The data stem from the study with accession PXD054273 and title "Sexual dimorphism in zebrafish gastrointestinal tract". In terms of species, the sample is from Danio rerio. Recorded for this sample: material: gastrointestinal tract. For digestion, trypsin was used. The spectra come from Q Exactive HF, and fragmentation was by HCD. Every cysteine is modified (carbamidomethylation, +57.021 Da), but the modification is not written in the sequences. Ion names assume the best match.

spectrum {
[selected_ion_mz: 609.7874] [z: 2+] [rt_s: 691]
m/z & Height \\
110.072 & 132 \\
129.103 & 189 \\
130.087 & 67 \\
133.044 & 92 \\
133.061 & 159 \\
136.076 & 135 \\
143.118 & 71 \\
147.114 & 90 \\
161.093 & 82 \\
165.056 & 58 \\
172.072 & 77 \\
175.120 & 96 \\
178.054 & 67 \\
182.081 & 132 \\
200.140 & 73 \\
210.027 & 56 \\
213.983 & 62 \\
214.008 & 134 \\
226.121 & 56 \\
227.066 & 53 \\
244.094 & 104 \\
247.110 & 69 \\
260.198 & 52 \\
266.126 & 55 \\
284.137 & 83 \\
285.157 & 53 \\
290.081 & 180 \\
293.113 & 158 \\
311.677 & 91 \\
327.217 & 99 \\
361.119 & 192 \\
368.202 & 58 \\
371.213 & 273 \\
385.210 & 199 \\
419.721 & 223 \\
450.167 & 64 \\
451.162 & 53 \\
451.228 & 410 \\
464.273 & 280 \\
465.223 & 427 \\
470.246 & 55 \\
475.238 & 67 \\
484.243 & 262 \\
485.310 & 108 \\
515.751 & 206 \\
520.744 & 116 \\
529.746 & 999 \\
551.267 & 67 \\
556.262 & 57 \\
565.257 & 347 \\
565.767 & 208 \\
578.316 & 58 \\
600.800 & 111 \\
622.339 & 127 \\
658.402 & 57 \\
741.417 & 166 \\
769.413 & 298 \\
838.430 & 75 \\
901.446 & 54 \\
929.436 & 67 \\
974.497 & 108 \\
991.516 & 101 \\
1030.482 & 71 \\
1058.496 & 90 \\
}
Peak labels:
y2: 161.093
y4: 450.167
b3: 327.217
b4: 464.273
b6: 622.339
b6²⁺: 311.677
b7: 769.413
b7²⁺: 385.210
b8: 929.436
b8²⁺: 465.223
b9: 1058.496
b9²⁺: 529.746
b10²⁺: 565.257
b9-H2O²⁺: 520.744
b10-H2O²⁺: 556.262
a7: 741.417
a8: 901.446
CEA internal: 361.119
Imm-H: 110.072
Imm-C(cam): 133.044
Proposed peptide: RVAHTGFCEAA (confident)
Chemical formula: C51H79N17O16S
Precursor error: -0.7 ppm
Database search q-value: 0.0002
Neutral mass: 1217.560 Da